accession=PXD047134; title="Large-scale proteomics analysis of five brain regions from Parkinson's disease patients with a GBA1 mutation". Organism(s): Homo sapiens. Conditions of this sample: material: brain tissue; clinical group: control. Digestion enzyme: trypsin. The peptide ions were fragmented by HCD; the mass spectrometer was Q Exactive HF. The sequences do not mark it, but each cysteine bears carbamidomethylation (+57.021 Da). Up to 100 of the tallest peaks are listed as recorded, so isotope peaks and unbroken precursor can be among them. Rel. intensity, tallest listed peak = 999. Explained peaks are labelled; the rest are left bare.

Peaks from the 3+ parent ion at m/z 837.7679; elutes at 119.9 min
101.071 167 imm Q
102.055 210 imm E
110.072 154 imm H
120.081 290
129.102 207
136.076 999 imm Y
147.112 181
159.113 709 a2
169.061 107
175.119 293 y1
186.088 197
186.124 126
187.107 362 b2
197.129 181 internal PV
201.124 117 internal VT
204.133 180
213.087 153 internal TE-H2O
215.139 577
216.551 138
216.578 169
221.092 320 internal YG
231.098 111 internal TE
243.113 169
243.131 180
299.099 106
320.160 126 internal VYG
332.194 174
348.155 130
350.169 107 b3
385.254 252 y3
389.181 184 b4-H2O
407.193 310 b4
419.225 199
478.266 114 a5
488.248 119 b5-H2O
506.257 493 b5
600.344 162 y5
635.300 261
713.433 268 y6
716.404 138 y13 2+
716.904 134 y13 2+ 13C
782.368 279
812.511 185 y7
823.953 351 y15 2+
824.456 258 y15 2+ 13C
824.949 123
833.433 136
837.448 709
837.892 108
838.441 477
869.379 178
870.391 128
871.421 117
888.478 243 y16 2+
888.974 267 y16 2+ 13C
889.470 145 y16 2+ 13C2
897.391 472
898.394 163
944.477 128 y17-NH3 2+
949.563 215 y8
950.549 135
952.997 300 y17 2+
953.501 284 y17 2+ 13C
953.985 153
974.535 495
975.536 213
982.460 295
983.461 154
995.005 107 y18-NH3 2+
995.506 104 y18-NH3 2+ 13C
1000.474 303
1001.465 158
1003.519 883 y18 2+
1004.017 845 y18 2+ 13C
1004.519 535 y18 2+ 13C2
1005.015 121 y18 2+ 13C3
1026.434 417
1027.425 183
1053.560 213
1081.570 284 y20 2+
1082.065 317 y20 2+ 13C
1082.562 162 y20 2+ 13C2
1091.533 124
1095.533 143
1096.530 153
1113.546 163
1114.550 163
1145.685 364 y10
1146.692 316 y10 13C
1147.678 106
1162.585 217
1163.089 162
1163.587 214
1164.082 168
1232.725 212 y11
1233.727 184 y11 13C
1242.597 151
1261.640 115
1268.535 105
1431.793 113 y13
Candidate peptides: {"SVYGVTEESQAQSPVHVLSQPIR": 0.99}
PTMs: none; Theoretical neutral mass: 2510.2765 Da; Matched intensity: 54%; From protein: Regulator of G-protein signaling 6 (RGS6, P49758)
Probably co-isolated: EIETYHNLLEGGQEDFESSGAGK (3+), giving y1 (147.112) | y2 (204.133) | y4 (332.194) | y5 (419.225) | y7 (635.300) | y8 (782.368) | y9 (897.391) | b8 (1000.474) | y10 (1026.434) | b10 (1242.597) | y13 (1268.535)